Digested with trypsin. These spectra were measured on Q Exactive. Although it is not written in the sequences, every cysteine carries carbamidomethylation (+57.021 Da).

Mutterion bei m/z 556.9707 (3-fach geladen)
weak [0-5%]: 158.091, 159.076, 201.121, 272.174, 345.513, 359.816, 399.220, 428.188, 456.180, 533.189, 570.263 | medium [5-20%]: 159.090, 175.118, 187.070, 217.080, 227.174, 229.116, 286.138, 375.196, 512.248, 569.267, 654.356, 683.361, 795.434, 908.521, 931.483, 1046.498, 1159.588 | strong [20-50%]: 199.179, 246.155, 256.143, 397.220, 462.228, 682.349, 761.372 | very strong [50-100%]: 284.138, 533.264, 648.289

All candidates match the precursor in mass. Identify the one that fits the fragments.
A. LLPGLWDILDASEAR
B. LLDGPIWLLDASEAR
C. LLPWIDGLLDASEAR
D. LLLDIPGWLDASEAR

Final answer: C, LLPWIDGLLDASEAR.

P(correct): 0.99
Explained peaks: 175.12 [y1], 246.16 [y2], 375.20 [y3], 462.23 [y4], 533.26 [y5], 648.29 [y6], 761.37 [y7], 931.48 [y9], 1046.50 [y10], 1159.59 [y11], 227.17 [b2], 795.43 [b7], 908.52 [b8], 158.09 [y1-NH3], 199.18 [a2], 159.08 [internal AS], 187.07 [internal DA], 201.12 [internal ID-CO], 217.08 [internal SE], 229.12 [internal ID], 256.14 [internal PW-CO], 284.14 [internal PW], 286.14 [internal IDG], 397.22 [internal LPW], 399.22 [internal IDGL], 512.25 [internal PWID], 569.27 [internal PWIDG], 682.35 [internal PWIDGL], 159.09 [imm W]